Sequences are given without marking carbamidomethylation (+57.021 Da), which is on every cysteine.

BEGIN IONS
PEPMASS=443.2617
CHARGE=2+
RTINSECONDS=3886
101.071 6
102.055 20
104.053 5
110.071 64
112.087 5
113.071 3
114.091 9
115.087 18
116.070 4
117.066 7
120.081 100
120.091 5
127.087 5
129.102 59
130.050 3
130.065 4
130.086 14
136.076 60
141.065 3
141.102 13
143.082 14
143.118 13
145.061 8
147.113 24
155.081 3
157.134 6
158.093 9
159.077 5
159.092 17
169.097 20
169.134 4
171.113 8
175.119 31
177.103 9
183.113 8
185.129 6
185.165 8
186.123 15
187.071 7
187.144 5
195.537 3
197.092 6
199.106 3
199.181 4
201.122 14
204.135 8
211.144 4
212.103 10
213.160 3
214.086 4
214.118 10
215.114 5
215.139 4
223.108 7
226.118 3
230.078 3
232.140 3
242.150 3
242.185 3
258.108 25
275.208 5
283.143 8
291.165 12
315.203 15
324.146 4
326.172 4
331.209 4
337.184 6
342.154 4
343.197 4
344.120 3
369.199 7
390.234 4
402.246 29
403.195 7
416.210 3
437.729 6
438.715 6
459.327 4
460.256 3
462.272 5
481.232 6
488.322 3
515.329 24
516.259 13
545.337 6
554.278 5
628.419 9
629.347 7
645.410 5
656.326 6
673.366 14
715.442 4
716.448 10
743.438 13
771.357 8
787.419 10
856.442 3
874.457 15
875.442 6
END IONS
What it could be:
  AADILGIGR, almost certain, 99%
PTMs: none; Formula: C38H68N12O12; Theoretical neutral mass: 884.5080 Da; Precursor error: +1.0 ppm; Matched intensity: 17%; Cleavages seen: 6 of 8; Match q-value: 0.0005; Protein match: Pyridoxal-dependent decarboxylase (Rmet_0460, Q1LR80); Residues whose order the peaks leave open: G6-I7
Ions assigned: 175.119 = y1, 402.246 = y4, 258.108 = b3, 515.329 = y5, 115.087 = a2, 143.082 = b2, 743.438 = y7, 158.093 = y1-17, 628.419 = y6, 112.087 = Imm-R-17, 215.114 = y2-17, 232.140 = y2

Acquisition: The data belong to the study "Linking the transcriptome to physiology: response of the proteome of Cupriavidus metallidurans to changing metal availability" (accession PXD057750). Species of origin: Cupriavidus metallidurans CH34. Sample conditions: medium: Tris-buffered mineral salt medium with sodium gluconate. Protease: trypsin. Acquired on Orbitrap Exploris 480 with HCD.